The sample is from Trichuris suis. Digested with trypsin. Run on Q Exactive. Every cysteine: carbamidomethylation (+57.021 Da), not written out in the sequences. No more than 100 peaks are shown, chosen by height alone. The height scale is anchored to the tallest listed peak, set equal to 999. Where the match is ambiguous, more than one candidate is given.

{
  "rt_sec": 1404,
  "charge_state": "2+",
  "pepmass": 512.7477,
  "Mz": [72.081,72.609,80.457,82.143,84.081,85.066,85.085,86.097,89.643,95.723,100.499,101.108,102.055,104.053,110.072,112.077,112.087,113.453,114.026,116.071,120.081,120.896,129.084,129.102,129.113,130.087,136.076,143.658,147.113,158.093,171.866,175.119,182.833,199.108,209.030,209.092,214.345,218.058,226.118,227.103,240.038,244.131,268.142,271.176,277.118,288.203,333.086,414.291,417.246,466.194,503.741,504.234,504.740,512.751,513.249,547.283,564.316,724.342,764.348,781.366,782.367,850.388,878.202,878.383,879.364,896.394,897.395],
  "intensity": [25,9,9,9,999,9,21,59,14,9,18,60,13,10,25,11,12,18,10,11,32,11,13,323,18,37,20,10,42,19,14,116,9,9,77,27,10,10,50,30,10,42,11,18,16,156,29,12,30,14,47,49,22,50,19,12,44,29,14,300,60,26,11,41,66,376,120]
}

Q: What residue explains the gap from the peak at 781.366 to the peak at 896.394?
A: A gap of 115.028 fits aspartate (D), residue mass 115.027.

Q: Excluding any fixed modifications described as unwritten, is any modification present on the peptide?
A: No, there is none to report.

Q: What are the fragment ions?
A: 175.12 (y1 +R), 288.20 (y2 +L), 417.25 (y3 +E), 564.32 (y4 +F), 724.34 (y5 +C), 781.37 (y6 +G), 896.39 (y7 +D), 244.13 (b2 +KD), 158.09 (y1-NH3), 271.18 (y2-NH3), 547.28 (y4-NH3), 764.35 (y6-NH3), 878.38 (y7-H2O), 879.36 (y7-NH3), 226.12 (b2-H2O), 227.10 (b2-NH3), 101.11 (a1), 503.74 (precursor-H2O²⁺), 504.23 (precursor-NH3²⁺), 512.75 (precursor²⁺), 218.06 (int GC), 277.12 (int FE), 333.09 (int DGC), 84.08 (imm K-NH3), 86.10 (imm L/I), 102.06 (imm E), 112.09 (imm R-NH3), 120.08 (imm F), 129.11 (imm R), 85.09 (imm K-NH3 isotope), 504.74 (precursor-NH3²⁺ isotope), 513.25 (precursor²⁺ isotope), 782.37 (y6 isotope), 897.40 (y7 isotope)

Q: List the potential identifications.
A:
* KDGCFELR | 99%